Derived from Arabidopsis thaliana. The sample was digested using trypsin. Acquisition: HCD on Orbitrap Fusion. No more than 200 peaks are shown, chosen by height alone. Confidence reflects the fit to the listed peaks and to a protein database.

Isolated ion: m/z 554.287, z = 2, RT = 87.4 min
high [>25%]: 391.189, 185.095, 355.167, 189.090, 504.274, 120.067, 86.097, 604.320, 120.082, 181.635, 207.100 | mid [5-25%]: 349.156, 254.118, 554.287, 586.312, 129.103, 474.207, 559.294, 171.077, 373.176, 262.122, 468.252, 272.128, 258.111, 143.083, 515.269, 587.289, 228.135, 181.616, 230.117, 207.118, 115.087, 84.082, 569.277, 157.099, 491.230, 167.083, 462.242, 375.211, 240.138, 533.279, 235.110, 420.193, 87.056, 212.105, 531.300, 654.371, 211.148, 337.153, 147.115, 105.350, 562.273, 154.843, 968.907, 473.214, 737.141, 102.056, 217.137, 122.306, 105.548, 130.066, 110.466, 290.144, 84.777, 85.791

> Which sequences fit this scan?
AASFNIIPSST [99%]

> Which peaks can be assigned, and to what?
imm(L/I) (86.097) | imm(N) (87.056) | y(1)-H2O (102.056) | a(2) (115.087) | y(1) (120.067) | imm(F) (120.082) | b(2) (143.083) | internal PS-CO (157.099) | internal PS-H2O (167.083) | internal PS (185.095) | y(2)-H2O (189.090) | y(2) (207.100) | internal SF-CO (207.118) | internal IP (211.148) | b(3)-H2O (212.105) | internal NI (228.135) | b(3) (230.117) | internal SF (235.110) | internal PSS-H2O (254.118) | internal FN (262.122) | internal PSS (272.128) | internal SFN (349.156) | y(4)-H2O (373.176) | internal FNI (375.211) | y(4) (391.189) | internal ASFN (420.193) | internal SFNI (462.242) | b(5)-H2O (473.214) | b(5)-NH3 (474.207) | b(5) (491.230) | y(5) (504.274) | b(6)-H2O (586.312) | b(6)-NH3 (587.289) | b(6) (604.320)

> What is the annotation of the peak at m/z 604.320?
The identity of the m/z 604.320 peak is b(6): the first 6 residues (AASFNI), charge 1+.

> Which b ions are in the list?
b2, b3, b5 and b6.